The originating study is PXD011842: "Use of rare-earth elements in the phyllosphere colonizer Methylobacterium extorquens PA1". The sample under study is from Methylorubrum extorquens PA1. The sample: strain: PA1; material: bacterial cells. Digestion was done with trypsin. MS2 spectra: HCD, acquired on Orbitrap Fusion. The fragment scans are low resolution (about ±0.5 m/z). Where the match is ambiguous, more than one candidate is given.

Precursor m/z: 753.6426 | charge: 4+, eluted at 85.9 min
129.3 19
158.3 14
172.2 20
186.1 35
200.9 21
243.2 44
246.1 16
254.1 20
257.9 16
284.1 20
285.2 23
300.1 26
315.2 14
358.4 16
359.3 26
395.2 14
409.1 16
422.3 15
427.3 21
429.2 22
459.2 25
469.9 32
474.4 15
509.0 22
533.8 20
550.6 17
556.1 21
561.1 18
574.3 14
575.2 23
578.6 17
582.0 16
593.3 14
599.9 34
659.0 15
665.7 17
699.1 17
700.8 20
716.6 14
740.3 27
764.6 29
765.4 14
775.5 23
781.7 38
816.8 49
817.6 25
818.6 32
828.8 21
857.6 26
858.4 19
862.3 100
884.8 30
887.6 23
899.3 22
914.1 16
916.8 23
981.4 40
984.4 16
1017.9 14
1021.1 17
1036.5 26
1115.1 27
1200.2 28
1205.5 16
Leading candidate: ADLEGQGIESWLGKPWIDTVTVESRPK, fairly high
Chemical formula: C135H211N35O43; Calculated monoisotopic mass: 3010.5400 Da; Precursor mass error: +0.4 ppm; Explained intensity: 26%; Bond coverage: 10 of 26; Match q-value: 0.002; Order not fixed by the main ion series: A1-L3, G5-I8, E9-G13, P15-W16, I17-D18, T19-V20, V22-S24, R25-K27
Peak annotations: y3++ 200.9 | b3 300.1 | y6++ 358.4 | b4 429.2 | y9++ 509.0 | y13++ 764.6 | y7 816.8 | y7 iso1 817.6 | y14++ 828.8 | y23+++ 862.3 | b16++ 884.8 | y19++ 1115.1